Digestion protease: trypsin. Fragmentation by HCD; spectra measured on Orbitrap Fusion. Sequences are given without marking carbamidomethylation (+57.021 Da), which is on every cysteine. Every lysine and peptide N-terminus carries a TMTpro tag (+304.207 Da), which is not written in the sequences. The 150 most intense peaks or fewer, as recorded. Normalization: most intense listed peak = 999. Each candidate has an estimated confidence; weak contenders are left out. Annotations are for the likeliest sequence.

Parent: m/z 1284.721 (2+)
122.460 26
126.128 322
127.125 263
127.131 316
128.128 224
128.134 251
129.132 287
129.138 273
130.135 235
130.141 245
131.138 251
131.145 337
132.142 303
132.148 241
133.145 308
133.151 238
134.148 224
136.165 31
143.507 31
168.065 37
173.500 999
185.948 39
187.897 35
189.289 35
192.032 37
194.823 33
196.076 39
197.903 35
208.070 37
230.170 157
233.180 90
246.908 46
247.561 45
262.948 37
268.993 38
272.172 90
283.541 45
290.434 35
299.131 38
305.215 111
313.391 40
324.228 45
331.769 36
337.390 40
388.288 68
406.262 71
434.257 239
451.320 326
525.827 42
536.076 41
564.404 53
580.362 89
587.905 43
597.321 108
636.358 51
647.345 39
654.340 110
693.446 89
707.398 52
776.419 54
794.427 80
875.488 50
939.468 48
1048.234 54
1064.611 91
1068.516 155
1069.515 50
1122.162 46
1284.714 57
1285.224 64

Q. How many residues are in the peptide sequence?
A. Residue count: 17.

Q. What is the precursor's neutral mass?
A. Neutral mass = 2 × (m/z − 1.00728) = 2567.427 Da.

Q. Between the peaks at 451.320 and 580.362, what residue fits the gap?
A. The spacing comes out at 129.042. That corresponds to glutamate (E), residue mass 129.043.

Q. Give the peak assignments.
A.
m/z 451.320: y1
m/z 580.362: y2
m/z 693.446: y3
m/z 1064.611: y6
m/z 434.257: b1
m/z 597.321: b2
m/z 654.340: b3
m/z 939.468: b6
m/z 1068.516: b7
m/z 406.262: a1
m/z 1284.714: p^2+
m/z 324.228: internal PLL
m/z 305.215: whole tag
m/z 126.128: tag reporter
m/z 127.125: tag reporter
m/z 127.131: tag reporter
m/z 128.128: tag reporter
m/z 128.134: tag reporter
m/z 129.132: tag reporter
m/z 129.138: tag reporter
m/z 130.135: tag reporter
m/z 130.141: tag reporter
m/z 131.138: tag reporter
m/z 131.145: tag reporter
m/z 132.142: tag reporter
m/z 132.148: tag reporter
m/z 133.145: tag reporter
m/z 133.151: tag reporter
m/z 134.148: tag reporter
m/z 1069.515: b7 13C
m/z 1285.224: p^2+ 13C

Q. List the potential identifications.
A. EYGPSTEPLLLLEEIEK, very high

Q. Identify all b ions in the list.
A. b1, b2, b3, b6 and b7.

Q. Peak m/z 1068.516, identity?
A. m/z 1068.516: b7, the first 7 residues (EYGPSTE), charge 1+.